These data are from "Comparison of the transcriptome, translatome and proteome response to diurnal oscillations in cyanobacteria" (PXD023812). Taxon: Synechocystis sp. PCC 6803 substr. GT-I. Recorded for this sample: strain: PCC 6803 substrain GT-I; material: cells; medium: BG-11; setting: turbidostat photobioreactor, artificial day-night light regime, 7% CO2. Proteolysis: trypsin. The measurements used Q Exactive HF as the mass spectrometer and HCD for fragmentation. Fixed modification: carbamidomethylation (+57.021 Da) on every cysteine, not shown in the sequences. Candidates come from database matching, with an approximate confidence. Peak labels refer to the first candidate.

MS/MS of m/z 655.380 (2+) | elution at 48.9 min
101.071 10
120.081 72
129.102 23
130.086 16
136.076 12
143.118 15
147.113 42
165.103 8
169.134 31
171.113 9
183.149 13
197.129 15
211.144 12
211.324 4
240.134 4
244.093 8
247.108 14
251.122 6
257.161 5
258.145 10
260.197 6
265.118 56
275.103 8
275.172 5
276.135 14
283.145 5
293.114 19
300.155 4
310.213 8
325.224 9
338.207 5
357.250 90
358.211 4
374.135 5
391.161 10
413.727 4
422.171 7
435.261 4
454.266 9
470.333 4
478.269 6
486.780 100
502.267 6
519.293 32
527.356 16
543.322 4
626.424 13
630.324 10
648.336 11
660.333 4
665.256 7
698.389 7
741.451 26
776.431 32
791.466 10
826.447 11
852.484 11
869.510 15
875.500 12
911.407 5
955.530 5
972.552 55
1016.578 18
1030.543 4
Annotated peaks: imm(Q) 101.071; imm(F) 120.081; y1-H2O+ 129.102; y1-NH3+ 130.086; y1+ 147.113; internal IP-CO 183.149; a2+ 197.129; internal IP 211.144; y2-H2O+ 257.161; y2-NH3+ 258.145; y2+ 275.172; internal FQ 276.135; a3+ 310.213; internal PVK 325.224; b3+ 338.207; b4+ 435.261; internal PVKE 454.266; y8-NH3++ 478.269; y8++ 486.780; y4-NH3+ 502.267; y4+ 519.293; y9++ 543.322; y5-H2O+ 630.324; y5+ 648.336; internal PVKEPF 698.389; y6+ 776.431; b7+ 791.466; y7+ 875.500; y8-NH3+ 955.530; y8+ 972.552
Candidate: [Gln->pyro-Glu]-QLIPVKEPFQK
Estimated confidence: 99%
Chemical formula: C63H100N14O16
Calculated monoisotopic mass: 1308.7442 Da
Intensity explained: 55%
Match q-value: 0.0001
Organism: Synechocystis sp.
Another precursor seems to contribute: EYFQDVGIPIK, charge 2, m/z 654.85; its peaks: y2+ 260.197; b2+ 293.114; y3+ 357.250; y4+ 470.333; y5+ 527.356; y6+ 626.424; y7+ 741.451; y8+ 869.510; y9+ 1016.578